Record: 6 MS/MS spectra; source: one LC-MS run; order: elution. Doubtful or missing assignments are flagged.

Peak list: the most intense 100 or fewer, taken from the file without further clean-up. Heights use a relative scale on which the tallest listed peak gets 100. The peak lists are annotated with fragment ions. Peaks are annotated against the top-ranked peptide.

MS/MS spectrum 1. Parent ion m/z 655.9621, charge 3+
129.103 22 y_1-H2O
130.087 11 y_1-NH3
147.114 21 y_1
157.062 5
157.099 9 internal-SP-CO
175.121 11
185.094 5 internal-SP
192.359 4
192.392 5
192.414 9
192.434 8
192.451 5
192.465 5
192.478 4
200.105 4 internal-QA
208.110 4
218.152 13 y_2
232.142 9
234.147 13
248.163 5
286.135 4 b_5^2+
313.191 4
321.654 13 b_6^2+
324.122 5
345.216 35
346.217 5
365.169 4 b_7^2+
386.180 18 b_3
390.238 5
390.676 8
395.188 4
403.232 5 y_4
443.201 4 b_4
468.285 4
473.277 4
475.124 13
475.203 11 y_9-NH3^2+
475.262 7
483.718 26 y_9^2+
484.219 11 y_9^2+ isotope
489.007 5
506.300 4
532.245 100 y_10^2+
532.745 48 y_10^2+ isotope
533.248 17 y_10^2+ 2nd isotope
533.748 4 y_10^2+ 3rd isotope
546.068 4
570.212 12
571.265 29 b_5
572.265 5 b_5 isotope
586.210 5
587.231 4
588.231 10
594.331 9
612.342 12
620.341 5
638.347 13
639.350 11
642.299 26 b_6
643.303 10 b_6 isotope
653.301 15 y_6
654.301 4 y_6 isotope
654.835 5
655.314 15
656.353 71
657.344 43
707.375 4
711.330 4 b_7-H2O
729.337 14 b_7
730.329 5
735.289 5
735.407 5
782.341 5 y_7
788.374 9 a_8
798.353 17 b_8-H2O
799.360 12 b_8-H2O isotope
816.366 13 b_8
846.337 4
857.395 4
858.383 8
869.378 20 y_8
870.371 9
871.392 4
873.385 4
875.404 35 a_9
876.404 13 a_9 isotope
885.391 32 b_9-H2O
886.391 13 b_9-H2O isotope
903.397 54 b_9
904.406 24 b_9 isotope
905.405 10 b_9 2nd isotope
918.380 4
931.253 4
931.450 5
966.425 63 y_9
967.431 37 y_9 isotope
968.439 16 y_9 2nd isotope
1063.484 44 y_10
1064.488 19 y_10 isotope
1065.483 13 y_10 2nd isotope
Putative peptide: RNDGQASSSPPSESM[Dioxidation]GQAK
Reliability: 0.90
Precursor mass error: +7.7 ppm
Protein match: Protein SLX4IP (SLX4IP, Q5VYV7)
Residues: 205-223

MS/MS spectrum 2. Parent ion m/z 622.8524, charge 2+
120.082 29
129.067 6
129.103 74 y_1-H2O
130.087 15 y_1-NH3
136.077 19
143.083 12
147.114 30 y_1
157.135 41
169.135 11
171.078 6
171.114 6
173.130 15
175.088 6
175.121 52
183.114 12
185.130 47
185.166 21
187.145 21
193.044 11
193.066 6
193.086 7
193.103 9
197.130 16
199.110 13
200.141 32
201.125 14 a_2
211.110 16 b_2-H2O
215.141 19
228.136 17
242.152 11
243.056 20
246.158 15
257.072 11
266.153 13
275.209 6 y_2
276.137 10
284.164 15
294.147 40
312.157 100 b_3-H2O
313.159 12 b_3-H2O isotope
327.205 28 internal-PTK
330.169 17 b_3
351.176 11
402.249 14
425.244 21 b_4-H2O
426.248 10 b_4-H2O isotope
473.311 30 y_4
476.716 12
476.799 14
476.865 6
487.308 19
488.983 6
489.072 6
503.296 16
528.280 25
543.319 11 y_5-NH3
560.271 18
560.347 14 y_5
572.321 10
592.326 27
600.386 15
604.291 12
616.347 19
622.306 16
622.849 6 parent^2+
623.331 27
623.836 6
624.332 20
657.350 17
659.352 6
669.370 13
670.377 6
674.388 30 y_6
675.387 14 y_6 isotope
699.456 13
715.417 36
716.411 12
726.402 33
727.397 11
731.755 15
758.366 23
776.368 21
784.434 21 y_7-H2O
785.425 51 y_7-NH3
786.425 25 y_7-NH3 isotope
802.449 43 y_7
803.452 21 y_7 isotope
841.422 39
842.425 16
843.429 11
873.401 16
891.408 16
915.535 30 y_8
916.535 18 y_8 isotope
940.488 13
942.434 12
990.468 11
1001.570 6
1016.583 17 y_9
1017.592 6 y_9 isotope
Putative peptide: [Formyl]-LSTIQNSPTKK
Reliability: 0.85
Precursor mass error: +10.5 ppm
Protein match: Protein SLX4IP (SLX4IP, Q5VYV7)
Residues: 390-400

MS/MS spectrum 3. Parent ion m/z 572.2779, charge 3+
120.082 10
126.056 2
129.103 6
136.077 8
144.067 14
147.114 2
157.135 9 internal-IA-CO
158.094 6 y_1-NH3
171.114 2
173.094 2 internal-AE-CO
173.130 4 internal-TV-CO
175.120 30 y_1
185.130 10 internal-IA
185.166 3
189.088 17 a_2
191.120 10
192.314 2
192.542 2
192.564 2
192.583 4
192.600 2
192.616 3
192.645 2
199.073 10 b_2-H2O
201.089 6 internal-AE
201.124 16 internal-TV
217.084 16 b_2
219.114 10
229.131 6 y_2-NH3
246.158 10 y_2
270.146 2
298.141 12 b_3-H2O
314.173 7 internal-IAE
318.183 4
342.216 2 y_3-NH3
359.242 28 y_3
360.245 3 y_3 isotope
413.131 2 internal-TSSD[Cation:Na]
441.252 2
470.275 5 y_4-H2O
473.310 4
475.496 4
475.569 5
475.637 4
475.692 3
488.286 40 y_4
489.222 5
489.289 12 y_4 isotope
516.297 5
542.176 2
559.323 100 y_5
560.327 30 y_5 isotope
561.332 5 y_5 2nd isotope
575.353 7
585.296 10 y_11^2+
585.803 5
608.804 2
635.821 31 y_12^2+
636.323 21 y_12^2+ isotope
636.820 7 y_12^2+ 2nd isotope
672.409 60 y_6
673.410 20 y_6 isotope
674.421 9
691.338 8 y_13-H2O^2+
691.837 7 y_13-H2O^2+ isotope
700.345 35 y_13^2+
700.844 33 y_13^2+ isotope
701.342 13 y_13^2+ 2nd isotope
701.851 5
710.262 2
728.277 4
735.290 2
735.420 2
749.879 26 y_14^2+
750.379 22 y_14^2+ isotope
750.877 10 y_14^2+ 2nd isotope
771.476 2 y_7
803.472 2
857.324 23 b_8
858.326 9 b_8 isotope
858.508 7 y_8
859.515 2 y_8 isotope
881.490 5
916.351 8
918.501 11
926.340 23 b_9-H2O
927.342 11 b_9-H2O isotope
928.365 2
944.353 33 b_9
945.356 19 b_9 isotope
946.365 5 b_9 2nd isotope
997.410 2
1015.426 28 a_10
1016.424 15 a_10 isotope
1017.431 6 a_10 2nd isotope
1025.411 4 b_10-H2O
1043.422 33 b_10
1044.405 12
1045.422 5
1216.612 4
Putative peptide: DTVETSSDSVIAEIAR and a sodium ion in place of a proton (+21.982 Da), position not fixed by the fragments
Reliability: 0.90
Protein match: Protein SLX4IP (SLX4IP, Q5VYV7)
Residues: 188-203

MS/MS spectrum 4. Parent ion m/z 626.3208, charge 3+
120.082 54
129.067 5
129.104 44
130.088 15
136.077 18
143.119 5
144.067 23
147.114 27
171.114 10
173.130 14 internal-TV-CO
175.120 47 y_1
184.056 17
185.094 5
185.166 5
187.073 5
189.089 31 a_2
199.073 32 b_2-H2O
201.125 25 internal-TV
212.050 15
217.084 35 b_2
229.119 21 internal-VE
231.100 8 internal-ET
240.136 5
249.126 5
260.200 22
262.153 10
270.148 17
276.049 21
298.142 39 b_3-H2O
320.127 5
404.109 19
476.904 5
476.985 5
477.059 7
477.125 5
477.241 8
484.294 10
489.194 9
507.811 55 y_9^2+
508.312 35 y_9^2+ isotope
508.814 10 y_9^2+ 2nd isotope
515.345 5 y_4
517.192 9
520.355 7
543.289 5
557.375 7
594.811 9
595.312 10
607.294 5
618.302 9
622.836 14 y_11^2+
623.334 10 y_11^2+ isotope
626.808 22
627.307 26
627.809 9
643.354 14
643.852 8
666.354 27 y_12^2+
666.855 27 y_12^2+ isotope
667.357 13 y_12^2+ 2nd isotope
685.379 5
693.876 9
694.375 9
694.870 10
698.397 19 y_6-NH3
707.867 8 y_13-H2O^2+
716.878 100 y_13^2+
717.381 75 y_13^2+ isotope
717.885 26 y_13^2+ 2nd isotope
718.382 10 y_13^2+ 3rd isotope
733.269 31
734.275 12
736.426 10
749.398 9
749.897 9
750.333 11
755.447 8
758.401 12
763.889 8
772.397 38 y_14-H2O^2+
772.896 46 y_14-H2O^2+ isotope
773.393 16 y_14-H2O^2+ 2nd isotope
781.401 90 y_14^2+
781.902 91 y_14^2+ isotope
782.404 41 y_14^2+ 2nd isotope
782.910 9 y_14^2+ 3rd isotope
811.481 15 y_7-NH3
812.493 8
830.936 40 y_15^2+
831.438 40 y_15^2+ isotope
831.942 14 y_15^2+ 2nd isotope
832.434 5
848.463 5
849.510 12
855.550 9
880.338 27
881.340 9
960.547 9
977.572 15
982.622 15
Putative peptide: DTVETSS[Formyl]DSVIAEIARR
Reliability: 0.80

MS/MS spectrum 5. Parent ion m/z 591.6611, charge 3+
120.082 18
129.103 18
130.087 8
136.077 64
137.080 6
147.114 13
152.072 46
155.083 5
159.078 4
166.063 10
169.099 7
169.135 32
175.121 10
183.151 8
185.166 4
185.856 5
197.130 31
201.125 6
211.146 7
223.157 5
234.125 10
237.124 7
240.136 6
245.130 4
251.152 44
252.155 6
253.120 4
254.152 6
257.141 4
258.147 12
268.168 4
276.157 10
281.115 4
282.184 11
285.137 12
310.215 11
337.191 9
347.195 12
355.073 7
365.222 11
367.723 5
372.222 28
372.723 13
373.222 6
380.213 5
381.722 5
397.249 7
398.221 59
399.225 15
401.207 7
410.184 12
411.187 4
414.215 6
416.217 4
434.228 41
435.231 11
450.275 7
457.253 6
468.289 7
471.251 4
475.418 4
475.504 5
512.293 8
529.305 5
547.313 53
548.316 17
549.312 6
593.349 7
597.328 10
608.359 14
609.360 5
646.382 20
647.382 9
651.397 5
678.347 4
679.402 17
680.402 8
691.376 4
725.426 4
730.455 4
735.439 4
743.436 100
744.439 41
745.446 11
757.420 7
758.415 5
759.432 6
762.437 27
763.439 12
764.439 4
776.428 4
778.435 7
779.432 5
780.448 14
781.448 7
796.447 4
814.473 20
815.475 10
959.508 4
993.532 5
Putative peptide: no peptide assigned

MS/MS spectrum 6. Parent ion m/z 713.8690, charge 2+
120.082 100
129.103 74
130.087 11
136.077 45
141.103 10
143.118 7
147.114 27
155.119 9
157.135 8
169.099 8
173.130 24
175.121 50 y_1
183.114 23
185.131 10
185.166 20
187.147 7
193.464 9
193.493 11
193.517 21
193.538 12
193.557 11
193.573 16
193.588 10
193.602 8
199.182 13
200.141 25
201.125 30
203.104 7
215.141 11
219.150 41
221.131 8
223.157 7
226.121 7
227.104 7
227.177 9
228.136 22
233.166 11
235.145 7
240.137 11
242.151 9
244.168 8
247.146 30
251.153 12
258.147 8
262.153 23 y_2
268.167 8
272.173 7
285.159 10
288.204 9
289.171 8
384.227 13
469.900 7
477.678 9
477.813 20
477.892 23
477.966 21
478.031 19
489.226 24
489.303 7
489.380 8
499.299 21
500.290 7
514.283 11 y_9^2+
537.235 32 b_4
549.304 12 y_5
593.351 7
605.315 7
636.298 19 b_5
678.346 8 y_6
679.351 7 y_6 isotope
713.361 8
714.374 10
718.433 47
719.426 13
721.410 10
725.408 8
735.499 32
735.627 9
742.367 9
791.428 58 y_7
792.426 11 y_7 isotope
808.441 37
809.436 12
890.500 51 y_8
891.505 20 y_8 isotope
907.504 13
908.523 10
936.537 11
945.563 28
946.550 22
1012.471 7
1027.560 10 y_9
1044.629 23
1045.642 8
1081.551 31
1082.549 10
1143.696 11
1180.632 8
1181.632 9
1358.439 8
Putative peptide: [Formyl]-EELHVLESLSSR
Reliability: 0.80

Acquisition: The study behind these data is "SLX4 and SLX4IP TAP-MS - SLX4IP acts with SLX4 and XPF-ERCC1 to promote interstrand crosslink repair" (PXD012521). Sampled organism(s): Homo sapiens. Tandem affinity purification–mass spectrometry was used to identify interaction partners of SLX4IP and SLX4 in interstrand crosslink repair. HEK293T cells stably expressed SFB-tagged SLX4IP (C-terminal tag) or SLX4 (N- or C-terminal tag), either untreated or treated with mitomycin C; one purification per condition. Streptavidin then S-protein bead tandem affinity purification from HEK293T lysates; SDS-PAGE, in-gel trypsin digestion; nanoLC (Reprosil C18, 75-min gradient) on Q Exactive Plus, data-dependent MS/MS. Sample conditions: strain: HEK293T; material: cells; genotype: stable expression of C-terminal SFB-tagged SLX4IP; treatment: untreated; extract: tandem affinity purification (streptavidin and S-protein beads). Proteins were cut into peptides with trypsin. MS2 fragmentation method: HCD.